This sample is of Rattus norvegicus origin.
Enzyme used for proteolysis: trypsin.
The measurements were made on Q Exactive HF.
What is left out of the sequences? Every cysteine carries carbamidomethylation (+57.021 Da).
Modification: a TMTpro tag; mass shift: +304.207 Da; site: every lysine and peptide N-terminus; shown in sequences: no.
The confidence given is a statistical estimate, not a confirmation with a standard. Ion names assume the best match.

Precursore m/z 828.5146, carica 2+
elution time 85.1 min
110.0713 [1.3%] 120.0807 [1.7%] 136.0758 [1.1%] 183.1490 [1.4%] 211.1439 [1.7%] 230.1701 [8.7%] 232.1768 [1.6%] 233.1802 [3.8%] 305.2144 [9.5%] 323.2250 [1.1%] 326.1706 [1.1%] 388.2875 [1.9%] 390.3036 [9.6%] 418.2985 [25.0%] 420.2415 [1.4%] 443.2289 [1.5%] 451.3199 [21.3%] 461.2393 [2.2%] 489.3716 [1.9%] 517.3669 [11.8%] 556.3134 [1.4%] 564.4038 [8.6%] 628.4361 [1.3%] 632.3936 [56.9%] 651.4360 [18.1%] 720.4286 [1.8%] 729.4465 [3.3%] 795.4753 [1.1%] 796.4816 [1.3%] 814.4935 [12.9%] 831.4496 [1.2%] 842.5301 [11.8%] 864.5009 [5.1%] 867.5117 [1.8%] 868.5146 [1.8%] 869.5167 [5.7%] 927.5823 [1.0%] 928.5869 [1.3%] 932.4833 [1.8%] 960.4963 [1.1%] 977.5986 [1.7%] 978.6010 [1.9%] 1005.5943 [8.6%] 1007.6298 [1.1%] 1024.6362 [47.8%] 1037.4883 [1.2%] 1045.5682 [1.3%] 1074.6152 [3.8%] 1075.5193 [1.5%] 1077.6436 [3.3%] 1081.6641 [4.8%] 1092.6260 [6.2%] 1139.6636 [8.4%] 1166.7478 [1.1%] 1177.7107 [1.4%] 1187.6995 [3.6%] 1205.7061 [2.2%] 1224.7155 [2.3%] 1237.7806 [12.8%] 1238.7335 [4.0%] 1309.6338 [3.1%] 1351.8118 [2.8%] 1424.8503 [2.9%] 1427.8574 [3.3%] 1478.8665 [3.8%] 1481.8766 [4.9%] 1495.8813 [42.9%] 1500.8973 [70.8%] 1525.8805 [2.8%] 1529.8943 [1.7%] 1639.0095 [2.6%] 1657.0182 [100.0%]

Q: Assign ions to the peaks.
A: 451.32 [y1 +K] | 564.40 [y2 +I] | 651.44 [y3 +S] | 814.49 [y4 +Y] | 927.58 [y5 +L] | 1024.64 [y6 +P] | 1139.66 [y7 +D] | 1238.73 [y8 +V] | 418.30 [b1 +L] | 517.37 [b2 +V] | 632.39 [b3 +D] | 729.45 [b4 +P] | 842.53 [b5 +L] | 1005.59 [b6 +Y] | 1092.63 [b7 +S] | 1205.71 [b8 +I] | 796.48 [y4-H2O] | 1074.62 [b7-H2O] | 1187.70 [b8-H2O] | 390.30 [a1] | 489.37 [a2] | 977.60 [a6] | 1177.71 [a8] | 183.15 [int(PL-CO)] | 211.14 [int(PL)] | 326.17 [int(DPL)] | 461.24 [int(PLYS)] | 136.08 [imm Y] | 305.21 [whole tag] | 978.60 [a6 isotope]

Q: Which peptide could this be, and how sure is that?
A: LVDPLYSIK
P(correct): 0.99

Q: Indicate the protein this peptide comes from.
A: Glucosamine-6-phosphate isomerase (Gnpda1, A0A8I6AB87), residues 364 to 372.